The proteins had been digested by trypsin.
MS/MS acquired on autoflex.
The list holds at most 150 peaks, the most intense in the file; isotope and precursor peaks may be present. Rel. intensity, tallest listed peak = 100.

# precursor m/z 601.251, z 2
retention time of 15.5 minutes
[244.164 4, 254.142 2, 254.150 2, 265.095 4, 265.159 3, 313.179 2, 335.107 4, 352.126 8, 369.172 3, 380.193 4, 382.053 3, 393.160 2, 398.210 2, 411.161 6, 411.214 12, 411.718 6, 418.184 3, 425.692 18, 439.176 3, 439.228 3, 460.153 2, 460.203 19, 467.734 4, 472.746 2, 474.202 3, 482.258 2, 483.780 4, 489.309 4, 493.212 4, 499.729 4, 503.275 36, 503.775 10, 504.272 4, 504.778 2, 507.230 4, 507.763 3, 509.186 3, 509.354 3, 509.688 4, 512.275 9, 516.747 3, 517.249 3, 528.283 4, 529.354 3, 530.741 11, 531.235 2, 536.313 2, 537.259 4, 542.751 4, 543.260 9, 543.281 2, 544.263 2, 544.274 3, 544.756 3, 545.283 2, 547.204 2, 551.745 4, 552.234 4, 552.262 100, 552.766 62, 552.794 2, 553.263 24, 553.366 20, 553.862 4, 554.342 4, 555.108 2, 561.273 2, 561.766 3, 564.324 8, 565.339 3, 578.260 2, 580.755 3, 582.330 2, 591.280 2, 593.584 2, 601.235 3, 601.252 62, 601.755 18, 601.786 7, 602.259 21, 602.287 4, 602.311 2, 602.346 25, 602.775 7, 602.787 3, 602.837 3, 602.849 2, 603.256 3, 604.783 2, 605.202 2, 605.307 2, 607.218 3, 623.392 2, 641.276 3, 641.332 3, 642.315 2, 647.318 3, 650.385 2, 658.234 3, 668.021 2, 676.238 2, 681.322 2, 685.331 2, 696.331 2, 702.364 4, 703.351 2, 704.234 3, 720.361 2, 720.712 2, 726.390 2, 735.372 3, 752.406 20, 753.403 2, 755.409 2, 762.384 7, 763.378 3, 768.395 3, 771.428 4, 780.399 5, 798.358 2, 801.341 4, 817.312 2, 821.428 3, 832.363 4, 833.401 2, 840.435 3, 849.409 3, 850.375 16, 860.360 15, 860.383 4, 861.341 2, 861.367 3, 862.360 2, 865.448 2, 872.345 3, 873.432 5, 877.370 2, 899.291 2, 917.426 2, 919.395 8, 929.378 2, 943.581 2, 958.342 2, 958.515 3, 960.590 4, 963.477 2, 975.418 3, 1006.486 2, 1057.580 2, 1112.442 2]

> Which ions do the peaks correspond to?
{"244.164": "y2", "411.161": "y3", "850.375": "y7", "425.692": "y7^2", "509.186": "y8^2", "352.126": "b3", "958.342": "b8", "752.406": "y7-H3PO4", "832.363": "y7-H2O", "919.395": "y8-H3PO4", "460.203": "y8-H3PO4^2", "1112.442": "y9-H2O", "516.747": "y9-H3PO4^2", "254.150": "b3-H3PO4", "564.324": "b6-H3PO4", "860.360": "b8-H3PO4", "552.262": "parent-H3PO4^2", "601.252": "parent^2", "607.218": "internal-PGRES[+79.9663]", "509.688": "y8^2 13C", "517.249": "y9-H3PO4^2 13C", "552.766": "parent-H3PO4^2 13C", "553.263": "parent-H3PO4^2 13C2", "601.755": "parent^2 13C", "602.259": "parent^2 13C2", "753.403": "y7-H3PO4 13C", "861.367": "b8-H3PO4 13C"}

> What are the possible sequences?
1) ALS[+79.9663]PGRES[+79.9663]PK (confident)

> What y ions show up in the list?
y2, y3, y7 and y8.

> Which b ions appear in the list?
b3 and b8.